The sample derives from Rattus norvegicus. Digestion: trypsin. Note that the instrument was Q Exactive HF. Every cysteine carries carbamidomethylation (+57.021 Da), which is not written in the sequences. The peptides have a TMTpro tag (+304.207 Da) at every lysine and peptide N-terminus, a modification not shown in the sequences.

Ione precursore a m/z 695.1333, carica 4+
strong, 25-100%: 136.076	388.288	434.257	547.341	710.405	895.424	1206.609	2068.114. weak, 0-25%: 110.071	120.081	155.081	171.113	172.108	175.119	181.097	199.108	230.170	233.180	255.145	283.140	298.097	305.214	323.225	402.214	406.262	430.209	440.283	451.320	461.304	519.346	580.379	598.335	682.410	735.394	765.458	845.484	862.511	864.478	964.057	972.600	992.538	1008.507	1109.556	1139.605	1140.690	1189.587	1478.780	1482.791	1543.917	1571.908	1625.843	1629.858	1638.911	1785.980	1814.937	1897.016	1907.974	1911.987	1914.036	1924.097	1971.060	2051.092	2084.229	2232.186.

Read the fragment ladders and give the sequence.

Neutral precursor mass: 2776.504 Da, from m/z 695.1333 at charge 4+.

The y-ion series, read from the C-terminus, with a start of 19.018 (water plus a proton):
y1 175.119: +156.101 = R
y(n) 598.335: +423.216 = a gap (residues unknown)
y(n) 735.394: +137.059 = H
y(n) 895.424: +160.030 = C(+57.02)
y(n) 1008.507: +113.083 = L/I
y(n) 1109.556: +101.049 = T
y(n) 1206.609: +97.053 = P
y(n) 1638.911: +432.302 = K(+304.21)
y(n) 1785.980: +147.069 = F
y(n) 1914.036: +128.056 = Q
y(n) 1971.060: +57.024 = G
y(n) 2068.114: +97.054 = P
What remains between the final y ion and the whole peptide (MH+)? 709.40 = a gap (residues unknown)

b ladder, starting at 1.007 for a proton, read from the N-terminus:
b1 434.257: +433.250 = E with the terminal +304.21
b2 547.341: +113.084 = L/I
b3 710.405: +163.064 = Y
b5 864.478: +154.073 = a gap, perhaps G + P
b6 992.538: +128.060 = Q
b7 1139.605: +147.067 = F
b8 1571.908: +432.303 = K(+304.21)

From these steps alone: ELYPGQFKPTLCH{423.216}R. Leu and Ile weigh the same, so both are written L.

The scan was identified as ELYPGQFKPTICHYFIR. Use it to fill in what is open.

YFI weighs 423.216, for the gap of 423.216.
The peptide's calculated mass is 2776.502 Da.

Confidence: almost certain
Explained peaks: 1206.61 y(9), 710.41 b(3), 547.34 b(2), 136.08 Imm-Y, 434.26 b(1), 895.42 y(6), 2068.11 y(14), 305.21 whole tag, 283.14 internal-PGQ, 682.41 a(3), 1638.91 y(10), 1571.91 b(8), 735.39 y(5), 1785.98 y(11), 862.51 internal-PGQFK, 120.08 Imm-F, 1008.51 y(7), 1971.06 y(13), 598.34 y(4), 864.48 b(5), 1109.56 y(8), 110.07 Imm-H, 175.12 y(1), 992.54 b(6), 580.38 internal-FK, 765.46 internal-GQFK, 519.35 a(2), 1189.59 y(9)-NH3, 1897.02 y(12)-NH3, 155.08 internal-PG, 1914.04 y(12), 1543.92 a(8), 2051.09 y(14)-NH3, 406.26 a(1), 181.10 internal-PT-H2O, 171.11 internal-PT-CO, 430.21 internal-PGQF, 199.11 internal-PT, 1139.61 b(7), 298.10 internal-CH